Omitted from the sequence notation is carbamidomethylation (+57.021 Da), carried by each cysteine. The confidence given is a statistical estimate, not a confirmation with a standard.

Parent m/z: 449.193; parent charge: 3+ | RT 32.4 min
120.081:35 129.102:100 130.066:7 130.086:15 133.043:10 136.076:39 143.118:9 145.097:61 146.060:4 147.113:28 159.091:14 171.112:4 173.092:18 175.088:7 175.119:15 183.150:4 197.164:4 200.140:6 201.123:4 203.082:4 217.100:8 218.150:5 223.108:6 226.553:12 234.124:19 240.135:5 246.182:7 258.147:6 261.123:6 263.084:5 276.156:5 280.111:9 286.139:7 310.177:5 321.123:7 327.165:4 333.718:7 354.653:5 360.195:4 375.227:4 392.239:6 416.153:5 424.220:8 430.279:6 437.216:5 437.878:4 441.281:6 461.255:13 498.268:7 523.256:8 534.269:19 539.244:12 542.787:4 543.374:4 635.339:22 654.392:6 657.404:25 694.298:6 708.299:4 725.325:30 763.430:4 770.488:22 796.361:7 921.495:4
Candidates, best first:
1. CFSEKCPFDR [high]
Modified residues: only the fixed ones
Matched intensity: 13%
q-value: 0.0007
Precursor neutral mass: 1344.557 Da
Assigned peaks: 120.081 [F immonium] | 133.043 [a1] | 175.119 [y1] | 280.111 [a2] | 437.216 [y3] | 534.269 [y4] | 694.298 [y5]

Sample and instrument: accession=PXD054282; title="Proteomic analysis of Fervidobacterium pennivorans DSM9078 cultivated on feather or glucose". Organism(s): Fervidobacterium pennivorans DSM 9078. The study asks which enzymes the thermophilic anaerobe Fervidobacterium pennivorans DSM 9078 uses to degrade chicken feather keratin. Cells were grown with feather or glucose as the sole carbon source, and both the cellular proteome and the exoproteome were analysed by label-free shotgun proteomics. Enzyme used for proteolysis: trypsin. Instrument used: Orbitrap Exploris 480.